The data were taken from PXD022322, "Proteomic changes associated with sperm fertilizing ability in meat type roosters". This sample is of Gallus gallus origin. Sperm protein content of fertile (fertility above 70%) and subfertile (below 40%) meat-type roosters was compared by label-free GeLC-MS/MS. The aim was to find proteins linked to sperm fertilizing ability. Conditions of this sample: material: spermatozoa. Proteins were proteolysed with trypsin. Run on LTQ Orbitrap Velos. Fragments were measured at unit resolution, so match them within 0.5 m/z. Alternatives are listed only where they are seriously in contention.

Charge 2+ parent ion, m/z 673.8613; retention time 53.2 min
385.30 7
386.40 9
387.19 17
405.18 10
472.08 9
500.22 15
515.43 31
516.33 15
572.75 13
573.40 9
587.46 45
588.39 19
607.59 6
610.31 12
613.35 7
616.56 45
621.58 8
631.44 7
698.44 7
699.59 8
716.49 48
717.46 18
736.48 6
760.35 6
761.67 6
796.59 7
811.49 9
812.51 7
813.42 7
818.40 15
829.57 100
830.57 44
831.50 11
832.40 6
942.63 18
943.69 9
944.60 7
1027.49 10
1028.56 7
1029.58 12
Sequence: DSDSILEAIQKK (confidence 99%)
Modified residues: none | Error: -0.6 ppm | Explained intensity: 76% | Species: Gallus gallus | Neutral mass: 1345.708 Da
Fragment ions: y3-H2O (385.30) | b4-H2O (387.19) | b4 (405.18) | y8++ (472.08) | b5-H2O (500.22) | y9++ (515.43) | y5 (587.46) | y5 iso1 (588.39) | b6-H2O (613.35) | y11++ (616.56) | b6 (631.44) | y6-H2O (698.44) | y6-NH3 (699.59) | y6 (716.49) | y6 iso1 (717.46) | b7 (760.35) | y7-H2O (811.49) | b8-H2O (813.42) | y7 (829.57) | y7 iso1 (830.57) | y8 (942.63) | y8 iso1 (943.69) | y9 (1029.58)